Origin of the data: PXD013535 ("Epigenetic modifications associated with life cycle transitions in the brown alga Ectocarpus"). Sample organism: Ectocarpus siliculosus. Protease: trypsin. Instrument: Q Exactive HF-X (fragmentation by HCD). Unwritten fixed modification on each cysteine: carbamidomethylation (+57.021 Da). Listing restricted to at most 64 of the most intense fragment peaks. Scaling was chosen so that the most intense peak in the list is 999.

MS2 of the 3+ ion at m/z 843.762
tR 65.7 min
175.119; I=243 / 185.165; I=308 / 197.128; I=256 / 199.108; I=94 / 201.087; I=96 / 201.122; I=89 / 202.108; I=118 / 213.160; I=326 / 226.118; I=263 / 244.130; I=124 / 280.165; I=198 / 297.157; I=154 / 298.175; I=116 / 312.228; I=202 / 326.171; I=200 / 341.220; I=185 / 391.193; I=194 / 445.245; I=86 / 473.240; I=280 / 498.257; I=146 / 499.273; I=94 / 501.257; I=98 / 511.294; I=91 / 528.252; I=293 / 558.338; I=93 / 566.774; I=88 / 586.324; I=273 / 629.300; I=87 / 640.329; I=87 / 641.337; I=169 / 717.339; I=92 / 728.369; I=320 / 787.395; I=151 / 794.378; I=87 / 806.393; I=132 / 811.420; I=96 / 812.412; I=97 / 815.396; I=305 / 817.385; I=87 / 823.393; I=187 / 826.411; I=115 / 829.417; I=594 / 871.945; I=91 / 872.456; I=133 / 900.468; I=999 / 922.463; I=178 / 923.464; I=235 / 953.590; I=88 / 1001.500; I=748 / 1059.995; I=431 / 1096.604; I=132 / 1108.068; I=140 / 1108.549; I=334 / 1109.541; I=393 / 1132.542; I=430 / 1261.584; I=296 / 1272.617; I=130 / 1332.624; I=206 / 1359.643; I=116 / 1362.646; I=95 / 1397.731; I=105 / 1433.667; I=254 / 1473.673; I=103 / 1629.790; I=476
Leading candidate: ADKPVEFLPVTAEMTATSLHSER
Posterior probability: 99%
Other candidates: nothing close
Mods: none; Calculated monoisotopic mass: 2528.2581 Da; Intensity explained: 52%; Bond coverage: 15 of 22; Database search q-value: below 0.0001; Species: Ectocarpus siliculosus; Neutral mass: 2528.264 Da
Peak assignments:
175.119; I=243 y1 / 185.165; I=308 unknown / 197.128; I=256 internal PV / 199.108; I=94 unknown / 201.087; I=96 internal AE / 201.122; I=89 internal VT / 202.108; I=118 unknown / 213.160; I=326 unknown / 226.118; I=263 unknown / 244.130; I=124 internal DK / 280.165; I=198 internal PVT-18 / 297.157; I=154 b3-18 / 298.175; I=116 internal PVT / 312.228; I=202 unknown / 326.171; I=200 internal PVE / 341.220; I=185 unknown / 391.193; I=194 y3 / 445.245; I=86 unknown / 473.240; I=280 internal PVEF / 498.257; I=146 internal PVTAE / 499.273; I=94 b9^2+ / 501.257; I=98 y9^2+ / 511.294; I=91 unknown / 528.252; I=293 y4 / 558.338; I=93 unknown / 566.774; I=88 y10^2+ / 586.324; I=273 internal PVEFL / 629.300; I=87 internal PVTAEM / 640.329; I=87 b6 / 641.337; I=169 y5 / 717.339; I=92 y13^2+ / 728.369; I=320 y6 / 787.395; I=151 b7 / 794.378; I=87 unknown / 806.393; I=132 unknown / 811.420; I=96 unknown / 812.412; I=97 unknown / 815.396; I=305 y15^2+ / 817.385; I=87 unknown / 823.393; I=187 unknown / 826.411; I=115 unknown / 829.417; I=594 y7 / 871.945; I=91 y16^2+ / 872.456; I=133 unknown / 900.468; I=999 unknown / 922.463; I=178 unknown / 923.464; I=235 unknown / 953.590; I=88 unknown / 1001.500; I=748 y9 / 1059.995; I=431 unknown / 1096.604; I=132 b10 / 1108.068; I=140 unknown / 1108.549; I=334 unknown / 1109.541; I=393 unknown / 1132.542; I=430 y10 / 1261.584; I=296 y11 / 1272.617; I=130 unknown / 1332.624; I=206 y12 / 1359.643; I=116 unknown / 1362.646; I=95 unknown / 1397.731; I=105 b13 / 1433.667; I=254 y13 / 1473.673; I=103 unknown / 1629.790; I=476 unknown